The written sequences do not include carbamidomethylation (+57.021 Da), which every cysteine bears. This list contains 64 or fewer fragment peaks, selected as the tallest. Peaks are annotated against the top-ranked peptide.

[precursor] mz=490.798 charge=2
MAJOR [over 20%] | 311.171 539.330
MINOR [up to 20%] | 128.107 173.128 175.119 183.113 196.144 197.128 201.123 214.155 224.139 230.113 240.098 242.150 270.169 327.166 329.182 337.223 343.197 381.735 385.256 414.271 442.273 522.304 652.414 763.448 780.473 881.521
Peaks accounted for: 175.119 y1 +R, 385.256 y3 +PI, 539.330 y5 +PG, 270.169 y5^2, 652.414 y6 +L, 780.473 y7 +Q, 881.521 y8 +T, 201.123 b2 +VT, 329.182 b3 +Q, 522.304 y5-NH3, 763.448 y7-NH3, 183.113 b2-H2O, 311.171 b3-H2O, 173.128 a2, 214.155 internal QL-CO, 230.113 internal TQ, 242.150 internal QL, 343.197 internal TQL
Peptide candidates:
#1 VTQLPGPIR [99%]
Modified residues: none; Calculated mass: 979.5815 Da; Cleavages seen: 6 of 8; Order not fixed by the main ion series: P5-G6, P7-I8

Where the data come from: Experimental condition: run type: standard. Ions fragmented via HCD. Material: synthetic peptides.